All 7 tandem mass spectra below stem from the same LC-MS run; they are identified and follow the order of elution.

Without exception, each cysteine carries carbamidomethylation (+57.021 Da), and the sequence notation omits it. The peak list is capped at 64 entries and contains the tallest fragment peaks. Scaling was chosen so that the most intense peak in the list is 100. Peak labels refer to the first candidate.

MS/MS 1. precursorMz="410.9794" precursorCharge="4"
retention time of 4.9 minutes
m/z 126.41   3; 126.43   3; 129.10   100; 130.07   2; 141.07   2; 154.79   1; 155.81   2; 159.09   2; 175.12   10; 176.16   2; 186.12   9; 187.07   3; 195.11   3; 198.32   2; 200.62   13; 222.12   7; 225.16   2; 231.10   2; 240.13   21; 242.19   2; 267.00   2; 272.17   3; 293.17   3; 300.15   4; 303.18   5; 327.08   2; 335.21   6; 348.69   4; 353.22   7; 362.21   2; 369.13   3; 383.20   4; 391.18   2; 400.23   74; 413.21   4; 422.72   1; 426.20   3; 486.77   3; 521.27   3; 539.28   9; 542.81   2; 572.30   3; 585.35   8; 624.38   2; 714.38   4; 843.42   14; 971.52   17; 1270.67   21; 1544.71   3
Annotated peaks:
y3+ 400.23
y11+ 1270.67
b2-H2O+ 240.13
y8+ 971.52
y7+ 843.42
y3++ 200.62
y1+ 175.12
b5-H2O+ 539.28
internal-GK 186.12
y5+ 585.35
b3-H2O+ 353.22
y2+ 303.18
internal-LGE 300.15
y7-H2O++ 413.21
y6-H2O++ 348.69
y6+ 714.38
y3-NH3+ 383.20
y5++ 293.17
internal-GE 187.07
y9++ 542.81
y9+++ 362.21
internal-KL 242.19
Best match: EKLGEIKEEGKPQR, confident, 99%
Bonds covered: 9 of 13; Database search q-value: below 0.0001

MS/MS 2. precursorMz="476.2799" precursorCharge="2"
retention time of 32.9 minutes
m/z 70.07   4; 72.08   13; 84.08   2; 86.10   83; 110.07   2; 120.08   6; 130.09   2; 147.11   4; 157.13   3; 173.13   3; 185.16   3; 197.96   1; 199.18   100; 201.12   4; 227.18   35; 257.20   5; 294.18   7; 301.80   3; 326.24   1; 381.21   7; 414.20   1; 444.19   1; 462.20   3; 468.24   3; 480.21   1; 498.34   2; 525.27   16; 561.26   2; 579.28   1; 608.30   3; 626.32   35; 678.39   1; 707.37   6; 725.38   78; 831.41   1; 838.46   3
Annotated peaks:
a2+ 199.18
immonium L/I 86.10
y7+ 725.38
b2+ 227.18
y6+ 626.32
y5+ 525.27
immonium V 72.08
y2+ 294.18
y3+ 381.21
y7-H2O+ 707.37
immonium F 120.08
y1+ 147.11
internal-VT 201.12
y8+ 838.46
y4+ 468.24
y6-H2O+ 608.30
internal-VT-CO 173.13
y1-NH3+ 130.09
immonium K-NH3 84.08
b3+ 326.24
Best match: LIVTGSSFK, confident, 99%
Bonds covered: 8 of 8; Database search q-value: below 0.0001

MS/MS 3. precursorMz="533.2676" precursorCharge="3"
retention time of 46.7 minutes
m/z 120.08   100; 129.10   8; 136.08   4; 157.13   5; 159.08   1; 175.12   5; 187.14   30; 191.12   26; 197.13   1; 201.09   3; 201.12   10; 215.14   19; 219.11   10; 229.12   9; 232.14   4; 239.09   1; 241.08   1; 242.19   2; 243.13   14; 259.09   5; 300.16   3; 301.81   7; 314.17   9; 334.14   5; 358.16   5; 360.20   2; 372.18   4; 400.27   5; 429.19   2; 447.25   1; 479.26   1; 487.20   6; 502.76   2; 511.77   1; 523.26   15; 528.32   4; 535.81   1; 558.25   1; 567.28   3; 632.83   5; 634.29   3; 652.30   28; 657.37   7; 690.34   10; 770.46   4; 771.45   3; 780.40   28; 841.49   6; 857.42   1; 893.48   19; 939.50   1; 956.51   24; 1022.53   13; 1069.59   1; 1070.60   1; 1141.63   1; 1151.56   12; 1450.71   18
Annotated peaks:
immonium F 120.08
y5+ 652.30
y6+ 780.40
a2+ 191.12
internal-LE-CO 215.14
y7+ 893.48
y12+ 1450.71
y4+ 523.26
internal-LE 243.13
y8+ 1022.53
y9+ 1151.56
b2+ 219.11
y11++ 690.34
internal-DL-CO 201.12
internal-DL 229.12
internal-DLEE 487.20
y10++ 632.83
y1+ 175.12
internal-DLE 358.16
internal-EE 259.09
b3+ 334.14
y2+ 232.14
internal-LEE 372.18
immonium Y 136.08
internal-ADL 300.16
y9-H2O++ 567.28
y5-H2O+ 634.29
y3+ 360.20
internal-ADLE 429.19
y8-H2O++ 502.76
internal-LK 242.19
y8++ 511.77
b5-H2O+ 558.25
y7++ 447.25
internal-EE-H2O 241.08
Best match: FADLEELKEYQGR, confident, 99%
Bonds covered: 12 of 12; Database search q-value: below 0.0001

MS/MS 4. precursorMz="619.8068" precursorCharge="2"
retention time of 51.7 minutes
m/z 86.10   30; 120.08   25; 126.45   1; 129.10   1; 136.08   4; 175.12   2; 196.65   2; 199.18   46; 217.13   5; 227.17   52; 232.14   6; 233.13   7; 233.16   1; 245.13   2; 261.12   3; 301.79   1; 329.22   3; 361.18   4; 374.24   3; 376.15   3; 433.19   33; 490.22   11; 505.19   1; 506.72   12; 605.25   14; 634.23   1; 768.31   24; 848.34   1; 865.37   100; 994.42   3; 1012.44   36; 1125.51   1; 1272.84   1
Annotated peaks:
y7+ 865.37
b2+ 227.17
a2+ 199.18
y8+ 1012.44
y7++ 433.19
immonium L/I 86.10
immonium F 120.08
y6+ 768.31
y5+ 605.25
y8++ 506.72
y4+ 490.22
internal-PY-CO 233.13
y2+ 232.14
internal-FP-CO 217.13
immonium Y 136.08
y3+ 361.18
internal-PY 261.12
b3+ 374.24
y6-NH3++ 376.15
y8-H2O+ 994.42
internal-FP 245.13
y1+ 175.12
internal-PYDE 505.19
y9+ 1125.51
y7-NH3+ 848.34
Best match: ILFPYDEEGR, confident, 99%
Bonds covered: 9 of 9; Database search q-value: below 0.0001

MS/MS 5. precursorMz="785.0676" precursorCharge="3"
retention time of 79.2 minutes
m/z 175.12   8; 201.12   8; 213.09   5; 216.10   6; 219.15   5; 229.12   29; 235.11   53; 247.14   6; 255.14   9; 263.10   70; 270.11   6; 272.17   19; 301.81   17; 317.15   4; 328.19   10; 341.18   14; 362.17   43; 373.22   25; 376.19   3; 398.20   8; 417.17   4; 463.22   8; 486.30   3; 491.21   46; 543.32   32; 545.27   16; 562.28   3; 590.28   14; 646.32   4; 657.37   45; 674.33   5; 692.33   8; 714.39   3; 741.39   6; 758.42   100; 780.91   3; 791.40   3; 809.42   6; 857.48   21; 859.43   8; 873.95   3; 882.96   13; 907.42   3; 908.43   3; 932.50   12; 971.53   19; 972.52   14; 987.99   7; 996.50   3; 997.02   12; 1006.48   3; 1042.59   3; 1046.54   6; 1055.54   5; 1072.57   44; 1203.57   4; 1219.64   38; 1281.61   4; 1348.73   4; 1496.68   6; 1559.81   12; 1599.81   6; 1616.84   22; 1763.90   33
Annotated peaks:
y7+ 758.42
b2+ 263.10
a2+ 235.11
b4+ 491.21
y6+ 657.37
y10+ 1072.57
b3+ 362.17
y11+ 1219.64
y16+ 1763.90
y5+ 543.32
internal-VE 229.12
y3+ 373.22
y15+ 1616.84
y8+ 857.48
y9+ 971.53
y2+ 272.17
internal-PDK 341.18
b5+ 590.28
y14+ 1559.81
internal-VEV 328.19
y2-NH3+ 255.14
a4+ 463.22
internal-GPDK 398.20
y1+ 175.12
internal-VT 201.12
y18-NH3++ 987.99
internal-GPD 270.11
y7-NH3+ 741.39
internal-TN 216.10
internal-FV 247.14
y15-NH3+ 1599.81
internal-FV-CO 219.15
y10-NH3+ 1055.54
internal-PD 213.09
internal-FGPD 417.17
b11+ 1281.61
y16-NH3++ 873.95
a5+ 562.28
y4+ 486.30
y18++ 996.50
internal-FVE 376.19
Best match: DFVEVFGPDKFTNVTNGITPR, confident, 99%
Bonds covered: 17 of 20; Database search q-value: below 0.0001

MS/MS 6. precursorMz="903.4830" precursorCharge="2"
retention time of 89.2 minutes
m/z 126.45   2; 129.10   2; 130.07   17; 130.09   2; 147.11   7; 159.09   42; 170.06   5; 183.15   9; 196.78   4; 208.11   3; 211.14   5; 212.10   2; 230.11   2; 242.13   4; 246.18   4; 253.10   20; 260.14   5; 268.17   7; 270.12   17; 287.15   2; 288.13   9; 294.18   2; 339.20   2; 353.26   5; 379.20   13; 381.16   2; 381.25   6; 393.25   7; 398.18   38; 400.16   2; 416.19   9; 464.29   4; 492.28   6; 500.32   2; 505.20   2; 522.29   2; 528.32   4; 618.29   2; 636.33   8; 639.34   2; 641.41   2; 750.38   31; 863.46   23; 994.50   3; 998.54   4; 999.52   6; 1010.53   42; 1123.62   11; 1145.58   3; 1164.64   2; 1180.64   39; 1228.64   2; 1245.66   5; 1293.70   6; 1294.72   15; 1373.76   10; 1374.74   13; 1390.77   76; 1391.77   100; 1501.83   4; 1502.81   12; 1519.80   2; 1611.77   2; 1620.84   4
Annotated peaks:
y12+ isotope 1391.77
y12+ 1390.77
y8+ 1010.53
immonium W 159.09
y10+ 1180.64
b3-H2O+ 398.18
y6+ 750.38
y7+ 863.46
b2-H2O+ 270.12
y9+ 1123.62
y12-NH3+ 1373.76
b2+ 288.13
b3+ 416.19
internal-PL-CO 183.15
y5+ 636.33
y1+ 147.11
internal-PLG 268.17
y3+ 393.25
internal-PLGL 381.25
y11+ 1293.70
internal-PL 211.14
a2+ 260.14
internal-PLGLF 528.32
y2+ 246.18
y13-NH3+ 1501.83
internal-TQ-H2O 212.10
y4+ 522.29
internal-TQ 230.11
y1-NH3+ 130.09
internal-QPL 339.20
y1-H2O+ 129.10
internal-NNEF 505.20
Best match: WTQPLGLFINNEFVK, confident, 99%
Bonds covered: 13 of 14; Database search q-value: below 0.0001

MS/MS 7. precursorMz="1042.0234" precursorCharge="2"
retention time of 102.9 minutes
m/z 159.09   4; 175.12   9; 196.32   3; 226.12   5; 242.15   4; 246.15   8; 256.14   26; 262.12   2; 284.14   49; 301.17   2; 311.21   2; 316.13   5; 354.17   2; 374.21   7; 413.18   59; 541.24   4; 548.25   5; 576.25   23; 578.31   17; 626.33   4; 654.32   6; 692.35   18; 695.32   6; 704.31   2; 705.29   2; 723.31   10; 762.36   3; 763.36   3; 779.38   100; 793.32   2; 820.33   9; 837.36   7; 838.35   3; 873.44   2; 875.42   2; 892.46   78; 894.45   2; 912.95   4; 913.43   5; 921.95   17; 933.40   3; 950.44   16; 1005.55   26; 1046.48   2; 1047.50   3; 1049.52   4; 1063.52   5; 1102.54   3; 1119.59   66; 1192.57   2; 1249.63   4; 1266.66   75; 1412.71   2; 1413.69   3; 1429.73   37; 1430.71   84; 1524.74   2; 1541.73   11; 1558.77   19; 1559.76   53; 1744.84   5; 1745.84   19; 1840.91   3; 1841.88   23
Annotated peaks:
y7+ 779.38
y8+ 892.46
y11+ 1266.66
y10+ 1119.59
internal-PWE 413.18
internal-PW 284.14
y12+ 1429.73
y9+ 1005.55
internal-PW-CO 256.14
internal-PWEY 576.25
y15+ 1841.88
y13+ 1558.77
y6+ 692.35
y5+ 578.31
y13-NH3+ 1541.73
internal-PWEYF 723.31
y1+ 175.12
y2+ 246.15
internal-PWEYFN 837.36
y3+ 374.21
b6+ 654.32
y14+ 1744.84
internal-WE 316.13
a6+ 626.33
y11-NH3+ 1249.63
b3+ 242.15
y15-NH3++ 912.95
y7-NH3+ 762.36
y12-NH3+ 1412.71
internal-FN 262.12
Best match: AGIPWEYFNLISNGFQAR, confident, 99%
Bonds covered: 14 of 17; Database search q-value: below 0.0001

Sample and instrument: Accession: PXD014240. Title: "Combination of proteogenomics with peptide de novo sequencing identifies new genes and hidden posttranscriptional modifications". The sample comes from Sordaria macrospora. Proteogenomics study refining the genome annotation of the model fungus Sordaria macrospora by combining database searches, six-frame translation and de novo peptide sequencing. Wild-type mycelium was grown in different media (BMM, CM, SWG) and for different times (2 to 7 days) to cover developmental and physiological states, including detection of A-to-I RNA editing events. Sample details: strain: R19027 (wild type); genotype: wild type; genome: PRJNA391581; material: mycelium; time: 7 days; medium: BMM liquid medium; method: trypsin digestion, pH 8. For digestion, trypsin was used.